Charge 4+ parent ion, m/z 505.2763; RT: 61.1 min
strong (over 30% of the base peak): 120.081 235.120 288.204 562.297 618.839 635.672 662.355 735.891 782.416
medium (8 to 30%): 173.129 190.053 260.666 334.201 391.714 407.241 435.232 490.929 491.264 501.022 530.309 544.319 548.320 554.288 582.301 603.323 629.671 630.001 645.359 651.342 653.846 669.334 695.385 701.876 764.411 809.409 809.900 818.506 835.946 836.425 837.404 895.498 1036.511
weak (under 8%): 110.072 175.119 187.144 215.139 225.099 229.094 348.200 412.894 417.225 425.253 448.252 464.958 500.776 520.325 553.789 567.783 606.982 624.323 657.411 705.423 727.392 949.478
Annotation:
ion	m/z
immonium H	110.072
immonium F	120.081
y1	175.119
int HS	225.099
int NN	229.094
int PH	235.120
y2	288.204
b3	348.200
b7^2	391.714
a4	407.241
y10^3	412.894
b4-18	417.225
b4	435.232
b8^2	448.252
y12^3	490.929
y12^3+i	491.264
parent-18^4	500.776
parent-17^4	501.022
a5	520.325
b5-18	530.309
b5	548.320
b10-17^2	553.789
b10-17^2+i	554.288
b10^2	562.297
int PHSIF	582.301
y15^3	603.323
b11^2	618.839
y16^3	635.672
y5	645.359
y11-17^2	653.846
y11^2	662.355
int PHSIFS	669.334
b6	695.385
y12^2	735.891
b7-18	764.411
b7	782.416
y14^2	835.946
b8	895.498
Best hit: IPHSIFSLNNLHELDLR
Estimated probability: 0.99
Other contenders: none found
Modified residues: none
Elemental formula: C91H144N26O26
Monoisotopic mass: 2017.0745 Da
Mass error: +0.8 ppm
Protein: Volume-regulated anion channel subunit LRRC8B (LRRC8B, Q6P9F7)
Observed mass: 2017.076 Da
Order taken from the database: E13-D15

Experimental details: The specimen is from Homo sapiens. Digestion protease: trypsin. Fragmentation by HCD.